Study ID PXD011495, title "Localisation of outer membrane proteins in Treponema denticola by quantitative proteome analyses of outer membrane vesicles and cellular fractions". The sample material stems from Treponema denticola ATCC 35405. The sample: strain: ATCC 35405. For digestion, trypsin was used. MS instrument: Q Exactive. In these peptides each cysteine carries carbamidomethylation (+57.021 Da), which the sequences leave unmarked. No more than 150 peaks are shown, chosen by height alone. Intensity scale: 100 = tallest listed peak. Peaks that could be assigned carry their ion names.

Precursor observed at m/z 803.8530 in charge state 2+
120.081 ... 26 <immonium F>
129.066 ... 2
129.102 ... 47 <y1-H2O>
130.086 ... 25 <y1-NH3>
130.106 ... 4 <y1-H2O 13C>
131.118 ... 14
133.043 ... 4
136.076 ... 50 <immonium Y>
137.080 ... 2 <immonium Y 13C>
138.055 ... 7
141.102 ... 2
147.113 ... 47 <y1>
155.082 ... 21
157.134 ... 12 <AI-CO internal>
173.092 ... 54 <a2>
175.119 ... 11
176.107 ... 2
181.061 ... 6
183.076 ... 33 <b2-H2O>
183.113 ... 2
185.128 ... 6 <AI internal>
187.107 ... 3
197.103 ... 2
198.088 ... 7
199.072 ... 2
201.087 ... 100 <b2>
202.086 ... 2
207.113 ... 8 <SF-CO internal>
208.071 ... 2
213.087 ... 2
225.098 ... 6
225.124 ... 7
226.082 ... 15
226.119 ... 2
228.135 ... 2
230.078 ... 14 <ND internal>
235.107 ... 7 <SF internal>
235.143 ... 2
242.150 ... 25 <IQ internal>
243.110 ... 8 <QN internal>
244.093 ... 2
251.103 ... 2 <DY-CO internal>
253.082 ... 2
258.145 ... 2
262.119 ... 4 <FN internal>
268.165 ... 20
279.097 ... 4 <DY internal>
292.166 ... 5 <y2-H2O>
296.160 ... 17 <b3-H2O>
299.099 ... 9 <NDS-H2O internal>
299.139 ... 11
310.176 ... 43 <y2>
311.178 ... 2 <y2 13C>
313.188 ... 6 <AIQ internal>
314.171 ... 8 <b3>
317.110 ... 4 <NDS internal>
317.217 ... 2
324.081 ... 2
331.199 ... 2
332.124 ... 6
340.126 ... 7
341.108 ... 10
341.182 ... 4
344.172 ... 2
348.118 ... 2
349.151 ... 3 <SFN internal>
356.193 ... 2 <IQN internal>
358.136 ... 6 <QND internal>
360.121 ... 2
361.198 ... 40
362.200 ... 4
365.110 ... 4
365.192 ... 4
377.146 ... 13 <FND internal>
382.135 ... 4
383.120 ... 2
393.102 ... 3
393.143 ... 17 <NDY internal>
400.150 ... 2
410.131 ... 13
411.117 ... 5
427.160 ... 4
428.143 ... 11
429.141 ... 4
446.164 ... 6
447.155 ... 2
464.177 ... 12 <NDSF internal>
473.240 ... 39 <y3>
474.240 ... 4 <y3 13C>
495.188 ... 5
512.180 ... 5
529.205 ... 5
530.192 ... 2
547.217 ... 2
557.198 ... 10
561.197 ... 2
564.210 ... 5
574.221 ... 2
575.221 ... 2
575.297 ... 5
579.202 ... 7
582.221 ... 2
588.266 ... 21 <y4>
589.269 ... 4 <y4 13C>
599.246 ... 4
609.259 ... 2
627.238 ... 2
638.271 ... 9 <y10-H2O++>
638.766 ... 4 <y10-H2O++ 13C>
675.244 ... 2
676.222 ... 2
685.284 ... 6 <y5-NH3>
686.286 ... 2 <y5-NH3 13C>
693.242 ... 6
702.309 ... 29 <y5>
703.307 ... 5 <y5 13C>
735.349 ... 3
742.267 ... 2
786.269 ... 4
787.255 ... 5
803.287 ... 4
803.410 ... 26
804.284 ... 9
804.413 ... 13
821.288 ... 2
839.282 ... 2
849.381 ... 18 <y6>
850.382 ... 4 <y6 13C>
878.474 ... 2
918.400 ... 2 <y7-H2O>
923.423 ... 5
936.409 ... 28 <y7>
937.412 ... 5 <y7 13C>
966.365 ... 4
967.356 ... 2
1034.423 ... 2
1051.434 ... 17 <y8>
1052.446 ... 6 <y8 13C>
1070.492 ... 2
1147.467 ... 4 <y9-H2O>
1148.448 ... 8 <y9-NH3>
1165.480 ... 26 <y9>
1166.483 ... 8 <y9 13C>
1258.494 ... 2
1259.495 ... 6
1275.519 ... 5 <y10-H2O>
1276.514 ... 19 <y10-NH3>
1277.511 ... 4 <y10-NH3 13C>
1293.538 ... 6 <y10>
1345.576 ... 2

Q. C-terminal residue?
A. That is lysine (K).

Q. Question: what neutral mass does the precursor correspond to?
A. (m/z − 1.00728) × 2 = 1605.691 Da.

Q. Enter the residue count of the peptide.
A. Its length is 13 residues.

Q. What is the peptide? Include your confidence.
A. EAIQNDSFNDYYK
ID confidence: 99%

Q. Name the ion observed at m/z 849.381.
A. For m/z 849.381, the assignment is y6: the last 6 residues (FNDYYK), charge 1+.

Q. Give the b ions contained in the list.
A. b2 and b3.

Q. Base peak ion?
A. The ion at m/z 201.087 is b2, corresponding to the first 2 residues (EA), charge 1+.